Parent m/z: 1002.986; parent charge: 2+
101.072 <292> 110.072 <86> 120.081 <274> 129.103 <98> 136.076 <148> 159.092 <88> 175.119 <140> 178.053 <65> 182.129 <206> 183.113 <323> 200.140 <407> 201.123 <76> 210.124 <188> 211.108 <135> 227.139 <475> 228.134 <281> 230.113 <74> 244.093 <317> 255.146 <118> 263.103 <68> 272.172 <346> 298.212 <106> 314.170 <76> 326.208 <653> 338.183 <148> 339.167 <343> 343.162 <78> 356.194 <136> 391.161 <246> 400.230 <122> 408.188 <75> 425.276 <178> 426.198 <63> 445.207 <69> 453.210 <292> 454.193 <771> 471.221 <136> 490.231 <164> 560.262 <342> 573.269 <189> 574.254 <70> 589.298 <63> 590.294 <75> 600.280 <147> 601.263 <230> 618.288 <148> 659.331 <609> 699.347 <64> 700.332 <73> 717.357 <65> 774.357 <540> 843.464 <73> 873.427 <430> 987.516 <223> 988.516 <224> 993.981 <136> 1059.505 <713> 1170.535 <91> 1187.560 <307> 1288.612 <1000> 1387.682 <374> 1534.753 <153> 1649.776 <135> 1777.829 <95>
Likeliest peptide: QVQDFVTQWVDVC[Carbamidomethyl]QPR [0.99]
Calculated monoisotopic mass: 2003.9523 Da
Bond coverage: 14 of 15
Residues whose order the peaks leave open: Q1-V2
Ion assignments: 175.119 y1, 272.172 y2, 400.230 y3, 560.262 y4, 659.331 y5, 774.357 y6, 873.427 y7, 1059.505 y8, 1187.560 y9, 1288.612 y10, 1387.682 y11, 1534.753 y12, 1649.776 y13, 1777.829 y14, 228.134 b2, 356.194 b3, 471.221 b4, 618.288 b5, 717.357 b6, 255.146 y2-NH3, 1170.535 y9-NH3, 210.124 b2-H2O, 211.108 b2-NH3, 338.183 b3-H2O, 339.167 b3-NH3, 453.210 b4-H2O, 454.193 b4-NH3, 600.280 b5-H2O, 601.263 b5-NH3, 699.347 b6-H2O, 700.332 b6-NH3, 101.072 a1, 200.140 a2, 590.294 a5, 993.981 precursor-H2O(2+), 183.113 VT-H2O internal, 201.123 VT internal, 230.113 TQ internal, 244.093 QD internal, 263.103 DF internal, 314.170 VDV internal, 343.162 VQD internal, 391.161 QDF internal, 490.231 VQDF internal, 120.081 imm(F), 159.092 imm(W)

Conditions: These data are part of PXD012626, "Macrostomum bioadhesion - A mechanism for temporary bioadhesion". Sample source (organism): Macrostomum lignano. The protease used was trypsin. For these measurements the instrument was Q Exactive and fragmentation was done by HCD.